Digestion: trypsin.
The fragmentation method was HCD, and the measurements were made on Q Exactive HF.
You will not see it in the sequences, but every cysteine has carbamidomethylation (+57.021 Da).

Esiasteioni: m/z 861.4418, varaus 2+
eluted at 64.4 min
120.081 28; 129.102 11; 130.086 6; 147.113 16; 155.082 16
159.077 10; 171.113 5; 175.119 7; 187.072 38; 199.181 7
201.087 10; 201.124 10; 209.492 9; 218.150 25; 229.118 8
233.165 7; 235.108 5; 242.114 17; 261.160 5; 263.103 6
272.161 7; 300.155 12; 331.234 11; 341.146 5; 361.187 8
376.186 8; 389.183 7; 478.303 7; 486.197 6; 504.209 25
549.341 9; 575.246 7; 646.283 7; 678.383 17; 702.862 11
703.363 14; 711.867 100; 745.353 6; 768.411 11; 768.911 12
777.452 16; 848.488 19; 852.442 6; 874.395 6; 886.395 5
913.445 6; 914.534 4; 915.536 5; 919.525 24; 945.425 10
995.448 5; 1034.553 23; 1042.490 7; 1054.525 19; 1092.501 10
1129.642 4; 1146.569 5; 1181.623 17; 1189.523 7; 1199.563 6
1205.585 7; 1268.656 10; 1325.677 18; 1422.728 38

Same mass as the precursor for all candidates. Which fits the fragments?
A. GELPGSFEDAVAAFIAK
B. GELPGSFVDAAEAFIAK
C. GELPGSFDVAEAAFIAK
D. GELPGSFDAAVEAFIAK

D, peptide GELPGSFDAAVEAFIAK.

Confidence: almost certain
Annotated peaks: immonium F = 120.081; y1-H2O = 129.102; y1-NH3 = 130.086; y1 = 147.113; int PG = 155.082; a2 = 159.077; int AV = 171.113; b2 = 187.072; int EA = 201.087; y2-NH3 = 201.124; y2 = 218.150; int VE = 229.118; int FI-CO = 233.165; int SF = 235.108; int PGS = 242.114; int FI = 261.160; int FD = 263.103; a3 = 272.161; b3 = 300.155; y3 = 331.234; int PGSF = 389.183; y4 = 478.303; int PGSFD = 504.209; y5 = 549.341; int PGSFDA = 575.246; y6 = 678.383; y14-H2O++ = 702.862; y14-H2O++ iso1 = 703.363; y14++ = 711.867; y15++ = 768.411; y15++ iso1 = 768.911; y7 = 777.452; y8 = 848.488; prec-H2O++ = 852.442; b9 = 874.395; y9 = 919.525; b10 = 945.425; y10 = 1034.553; y11 = 1181.623; y12 = 1268.656; y13 = 1325.677; y14 = 1422.728